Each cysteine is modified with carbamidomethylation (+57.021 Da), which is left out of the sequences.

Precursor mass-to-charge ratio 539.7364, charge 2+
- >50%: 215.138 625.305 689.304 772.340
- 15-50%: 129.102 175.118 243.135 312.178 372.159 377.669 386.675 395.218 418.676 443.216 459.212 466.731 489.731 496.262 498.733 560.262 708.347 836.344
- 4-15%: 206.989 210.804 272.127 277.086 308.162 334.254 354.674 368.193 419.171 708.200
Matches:
* ELM(ox)ETM(ox)HR, probability 99%
Chemical formula: C42H71N13O16S2; Bond coverage: 6 of 7; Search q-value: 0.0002; Protein match: Vacuolar protein sorting-associated protein 28 homolog (VPS28, Q9UK41); Organism: Homo sapiens
Peak assignments:
215.138 → a2
689.304 → y5
772.340 → y6-CH4SO
625.305 → y5-CH4SO
386.675 → y6-CH4SO^2+
175.118 → y1
496.262 → y4-CH4SO
560.262 → y4
372.159 → b3-H2O
312.178 → y2
418.676 → y6^2+
395.218 → y3-CH4SO
243.135 → b2
836.344 → y6
459.212 → y3
277.086 → int M(ox)E

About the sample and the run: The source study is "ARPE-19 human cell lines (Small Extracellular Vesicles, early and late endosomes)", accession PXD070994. The origin of the sample is Homo sapiens. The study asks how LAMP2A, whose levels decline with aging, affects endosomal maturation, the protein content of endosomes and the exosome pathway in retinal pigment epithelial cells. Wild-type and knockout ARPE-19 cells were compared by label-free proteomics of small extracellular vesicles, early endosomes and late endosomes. Sample details: strain: ARPE-19; material: small extracellular vesicles. Digestion enzyme: trypsin. Instrument | Q Exactive HF.